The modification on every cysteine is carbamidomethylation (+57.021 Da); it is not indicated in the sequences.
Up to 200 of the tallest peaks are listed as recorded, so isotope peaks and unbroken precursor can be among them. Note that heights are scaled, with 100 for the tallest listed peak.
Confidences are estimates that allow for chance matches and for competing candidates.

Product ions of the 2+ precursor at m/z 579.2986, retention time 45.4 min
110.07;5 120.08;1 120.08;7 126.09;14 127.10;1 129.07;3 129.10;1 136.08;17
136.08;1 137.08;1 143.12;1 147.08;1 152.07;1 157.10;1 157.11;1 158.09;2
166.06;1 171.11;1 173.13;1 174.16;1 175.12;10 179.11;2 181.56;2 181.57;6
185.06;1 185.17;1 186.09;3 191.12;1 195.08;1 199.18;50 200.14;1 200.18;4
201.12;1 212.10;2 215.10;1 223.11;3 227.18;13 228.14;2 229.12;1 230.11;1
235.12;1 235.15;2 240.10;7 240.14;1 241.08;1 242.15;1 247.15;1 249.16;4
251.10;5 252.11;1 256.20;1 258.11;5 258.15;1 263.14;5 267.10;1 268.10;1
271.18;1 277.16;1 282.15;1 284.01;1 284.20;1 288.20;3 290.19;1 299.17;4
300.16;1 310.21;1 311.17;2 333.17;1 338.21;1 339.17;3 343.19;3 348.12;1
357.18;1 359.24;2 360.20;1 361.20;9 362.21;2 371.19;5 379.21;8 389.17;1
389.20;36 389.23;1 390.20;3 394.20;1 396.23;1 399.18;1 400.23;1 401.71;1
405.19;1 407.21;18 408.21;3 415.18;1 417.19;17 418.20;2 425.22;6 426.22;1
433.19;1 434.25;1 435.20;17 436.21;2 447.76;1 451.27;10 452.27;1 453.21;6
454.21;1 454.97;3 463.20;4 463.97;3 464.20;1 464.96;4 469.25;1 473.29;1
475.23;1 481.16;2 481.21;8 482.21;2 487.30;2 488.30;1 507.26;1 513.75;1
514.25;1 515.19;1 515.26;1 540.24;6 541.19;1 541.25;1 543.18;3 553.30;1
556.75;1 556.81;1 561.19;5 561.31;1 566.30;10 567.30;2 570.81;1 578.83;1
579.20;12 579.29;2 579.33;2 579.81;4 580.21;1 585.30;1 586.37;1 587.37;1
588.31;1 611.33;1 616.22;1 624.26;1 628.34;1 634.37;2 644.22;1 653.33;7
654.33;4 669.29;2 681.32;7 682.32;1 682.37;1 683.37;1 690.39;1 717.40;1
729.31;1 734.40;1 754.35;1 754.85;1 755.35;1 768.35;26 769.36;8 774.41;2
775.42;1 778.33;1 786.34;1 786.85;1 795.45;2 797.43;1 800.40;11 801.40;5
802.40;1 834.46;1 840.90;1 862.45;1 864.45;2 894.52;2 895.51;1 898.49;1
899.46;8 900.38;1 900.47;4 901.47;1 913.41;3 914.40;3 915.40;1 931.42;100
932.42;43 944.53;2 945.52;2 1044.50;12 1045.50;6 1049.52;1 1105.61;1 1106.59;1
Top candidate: IIYSDDYLR (secure, 99%)
Theoretical neutral mass: 1156.5764 Da
Mass error: +5.4 ppm
Bond coverage: 8 of 8
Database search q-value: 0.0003
Protein's organism: Saccharomyces cerevisiae
Precursor neutral mass: 1156.583 Da
Order not shown by the fragments: none
Fragment assignments: 175.12: y1 +R; 288.20: y2 +L; 451.27: y3 +Y; 566.30: y4 +D; 681.32: y5 +D; 768.35: y6 +S; 931.42: y7 +Y; 1044.50: y8 +I; 227.18: b2 +II; 157.11: y1-H2O; 158.09: y1-NH3; 271.18: y2-NH3; 434.25: y3-NH3; 913.41: y7-H2O; 513.75: y8-H2O++; 199.18: a2; 223.11: YS-CO internal; 249.16: IY-CO internal; 251.10: YS internal; 277.16: IY internal; 481.16: YSDD internal; 136.08: Y immonium; 137.08: Y immonium isotope; 200.18: a2 isotope; 252.11: YS internal isotope; 452.27: y3 isotope; 567.30: y4 isotope; 769.36: y6 isotope; 932.42: y7 isotope; 1045.50: y8 isotope
Probable second peptide in the scan: EQVFLDSYR, charge 2, m/z 578.79; its peaks: 258.11: b2; 357.18: b3; 425.22: y3; 540.24: y4; 653.33: y5; 800.40: y6; 899.46: y7

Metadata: Organism of origin: Saccharomyces cerevisiae. The study measures how much alanine is wrongly incorporated into yeast proteins when cells express one of 57 alanine tRNAs with altered anticodons. Each strain carries a single-copy plasmid with one tRNA variant under doxycycline induction, and the proteome is analysed by LC-MS/MS to detect substitutions of the codon-specified amino acid by alanine. Bead-beating lysis, reduction/alkylation, LysC digestion (or Sulfo-NHS acetylation plus trypsin for Lys variants), C18 stage-tip desalting; C18 nanoLC 95-min gradient, Orbitrap Eclipse data-dependent HCD MS/MS. Digestion enzyme: trypsin. Instrument: Orbitrap Eclipse (fragmentation by HCD).